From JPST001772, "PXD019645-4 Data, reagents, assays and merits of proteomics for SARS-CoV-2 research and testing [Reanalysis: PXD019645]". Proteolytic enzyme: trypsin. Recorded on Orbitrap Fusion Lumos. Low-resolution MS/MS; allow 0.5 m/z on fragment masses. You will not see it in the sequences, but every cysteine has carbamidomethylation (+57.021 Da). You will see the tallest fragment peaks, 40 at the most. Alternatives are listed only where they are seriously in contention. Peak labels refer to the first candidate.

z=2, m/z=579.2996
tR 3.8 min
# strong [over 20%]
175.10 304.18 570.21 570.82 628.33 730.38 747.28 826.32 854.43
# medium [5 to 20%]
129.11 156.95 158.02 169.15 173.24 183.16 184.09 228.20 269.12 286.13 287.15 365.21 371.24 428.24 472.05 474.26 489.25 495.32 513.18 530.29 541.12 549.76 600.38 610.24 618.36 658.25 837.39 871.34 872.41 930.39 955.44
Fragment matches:
175.10,y1
304.18,y2
530.29,y4
730.38,y6
930.39,y8
228.20,b2
428.24,b4
628.33,b6
854.43,b8
286.13,y2-H2O
287.15,y2-NH3
610.24,b6-H2O
837.39,b8-NH3
129.11,a1
955.44,a9
570.21,parent-H2O++
Leading candidate: RAAELSPEER
Conf.: 0.99
Runners-up: none close
Formula: C47H80N16O18 | Monoisotopic mass: 1156.5836 Da | Precursor mass error: +0.9 ppm | Matched intensity: 51% | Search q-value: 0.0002 | Observed mass: 1156.585 Da | Residues the ladder does not order: R1-A2, A3-E4, L5-S6, P7-E8